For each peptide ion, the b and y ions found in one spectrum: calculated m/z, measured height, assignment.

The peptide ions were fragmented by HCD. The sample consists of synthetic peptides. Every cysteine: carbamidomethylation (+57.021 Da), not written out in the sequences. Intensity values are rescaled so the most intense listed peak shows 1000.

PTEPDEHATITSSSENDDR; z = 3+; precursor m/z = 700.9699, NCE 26
1010.402	1000 = y9
887.380	833 = y16++
489.712	772 = b9++
909.354	717 = y8
1002.425	549 = y18++
822.322	492 = y7
735.290	435 = y6
546.254	434 = b10++
439.188	411 = b8++
596.778	373 = b11++
403.669	335 = b7++
951.901	331 = y17++
199.108	305 = b2
328.150	302 = b3
781.340	261 = y14++
1224.534	245 = y11
1123.486	221 = y10
290.146	218 = y2
540.230	188 = b5
640.294	168 = b12++
648.258	163 = y5
906.382	139 = b17++
683.810	137 = b13++
519.216	137 = y4
505.705	119 = y9++
175.119	109 = y1
978.416	102 = b9
1091.500	96 = b10
1295.571	94 = y12
877.369	67 = b8
669.273	65 = b6
806.332	62 = b7
791.847	59 = b15++
716.819	53 = y13++
455.181	26 = y8++
727.326	26 = b14++
405.173	24 = y3
411.665	22 = y7++
963.895	21 = b18++

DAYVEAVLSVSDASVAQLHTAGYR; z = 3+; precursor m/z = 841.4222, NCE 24
831.416	1000 = y16++
887.958	764 = y17++
1037.532	684 = y20++
973.010	489 = y19++
350.135	463 = b3
937.492	345 = y18++
748.351	312 = b7
649.283	304 = b6
1087.066	258 = y21++
449.203	198 = b4
787.900	184 = y15++
1016.527	166 = y9
738.365	156 = y14++
578.246	134 = b5
861.435	127 = b8
704.347	113 = y6
1168.598	107 = y22++

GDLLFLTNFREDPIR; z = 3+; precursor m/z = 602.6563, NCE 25
704.373	1000 = y11++
760.915	345 = y12++
630.838	321 = y10++
286.140	202 = b3
574.296	147 = y9++
385.256	86 = y3
399.224	62 = b4
817.457	45 = y13++
546.292	37 = b5
523.773	33 = y8++
659.376	14 = b6
466.751	12 = y7++
173.056	10 = b2
500.283	9 = y4
175.119	6 = y1
393.217	3 = y6++

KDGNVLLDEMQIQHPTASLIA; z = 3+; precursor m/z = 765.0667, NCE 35
203.139	1000 = y2
811.404	515 = b14++
989.489	509 = b18++
514.262	451 = b5
627.346	409 = b6
740.430	355 = b7
855.457	296 = b8
1046.031	242 = b19++
945.973	231 = b17++
984.500	222 = b9
910.454	183 = b16++
1243.599	154 = b11
244.129	128 = b2
1115.540	111 = b10
415.194	108 = b4
622.303	95 = b11++
314.177	77 = b6++
1484.741	69 = b13
301.151	63 = b3
492.753	55 = b9++
428.232	54 = b8++

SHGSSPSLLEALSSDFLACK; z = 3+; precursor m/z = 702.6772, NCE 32
927.424	1000 = y8
753.353	941 = b8
753.360	941 = y6
307.143	411 = y2
378.181	382 = y3
498.243	373 = b10++
1040.508	370 = y9
433.722	301 = b9++
840.392	293 = y7
147.113	280 = y1
866.437	275 = b9
1111.545	254 = y10
638.333	226 = y5
533.762	206 = b11++
1066.516	197 = b11
491.265	129 = y4
590.304	126 = b12++

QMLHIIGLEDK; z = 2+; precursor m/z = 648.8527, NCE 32
147.113	1000 = y1
674.372	607 = y6
262.140	578 = y2
561.288	493 = y5
787.456	399 = y7
924.515	244 = y8
462.761	208 = y8++
391.182	101 = y3
1035.566	83 = b9
260.106	79 = b2

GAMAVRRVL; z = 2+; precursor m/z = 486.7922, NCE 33
371.711	1000 = b7++
260.106	616 = b3
331.143	403 = b4
129.066	328 = b2
387.271	238 = y3
421.245	200 = b8++
132.102	181 = y1
422.763	150 = y7++
586.313	105 = b6
357.243	100 = y6++
231.170	75 = y2
713.478	72 = y6
742.414	61 = b7
272.190	54 = y4++
642.441	53 = y5
844.519	47 = y7
458.281	47 = y8++

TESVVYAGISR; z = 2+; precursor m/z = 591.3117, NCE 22
951.526	1000 = y9
666.357	939 = y6
765.425	937 = y7
231.098	751 = b2
503.294	325 = y5
432.257	314 = y4
417.198	233 = b4
318.130	218 = b3
864.494	214 = y8
516.266	206 = b5
262.151	88 = y2
476.267	65 = y9++
679.330	47 = b6
750.367	41 = b7
375.235	39 = y3
383.216	25 = y7++
540.788	22 = y10++
175.119	18 = y1
920.472	16 = b9
807.388	10 = b8

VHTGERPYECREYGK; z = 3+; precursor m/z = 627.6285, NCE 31
822.875	1000 = y13++
237.135	401 = b2
772.352	218 = y12++
891.405	51 = y14++
338.182	37 = b3
812.372	23 = y6
679.320	21 = y10++
147.113	20 = y1
1201.531	17 = y9
743.841	14 = y11++
204.134	13 = y2
367.198	10 = y3
867.886	10 = b14++
839.376	10 = b13++
601.269	8 = y9++
615.272	8 = b10++
757.844	7 = b12++
406.690	6 = y6++
496.240	5 = y4
340.677	5 = b6++
535.257	5 = b9++